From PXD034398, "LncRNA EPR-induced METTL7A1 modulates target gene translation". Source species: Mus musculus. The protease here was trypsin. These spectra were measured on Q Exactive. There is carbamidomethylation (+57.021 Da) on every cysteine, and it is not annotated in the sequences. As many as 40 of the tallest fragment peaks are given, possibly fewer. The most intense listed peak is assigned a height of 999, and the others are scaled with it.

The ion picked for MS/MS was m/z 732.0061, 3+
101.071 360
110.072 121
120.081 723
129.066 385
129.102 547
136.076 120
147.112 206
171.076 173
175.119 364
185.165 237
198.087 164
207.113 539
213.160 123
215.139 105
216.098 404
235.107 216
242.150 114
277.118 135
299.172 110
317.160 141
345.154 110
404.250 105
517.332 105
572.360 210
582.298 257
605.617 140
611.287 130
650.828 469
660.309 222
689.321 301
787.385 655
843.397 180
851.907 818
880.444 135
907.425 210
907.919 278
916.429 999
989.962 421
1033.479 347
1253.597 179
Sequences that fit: {"GASFEELCHNYAQDRLQR": "99%"}
Modified residues: only the fixed ones; Monoisotopic mass: 2193.0021 Da; Cleavages seen: 9 of 17; From protein: Unconventional myosin-XVIIIa (Myo18a, Q9JMH9); Organism: Mus musculus; Measured neutral mass: 2192.996 Da; Order not fixed by the main ion series: G1-A2, L7-C8, N10-D14, R15-Q17
Assigned peaks: 101.071 [a2]; 110.072 [H immonium]; 120.081 [F immonium]; 129.066 [b2]; 136.076 [Y immonium]; 175.119 [y1]; 198.087 [b3-H2O]; 207.113 [internal SF-CO]; 216.098 [b3]; 235.107 [internal SF]; 242.150 [internal LQ]; 277.118 [internal FE]; 345.154 [b4-H2O]; 572.360 [y4]; 582.298 [y9++]; 650.828 [y10++]; 660.309 [y15+++]; 689.321 [y16+++]; 787.385 [y12++]; 843.397 [y13-NH3++]; 851.907 [y13++]; 907.425 [y14-H2O++]; 907.919 [y14-NH3++]; 916.429 [y14++]; 989.962 [y15++]; 1033.479 [y16++]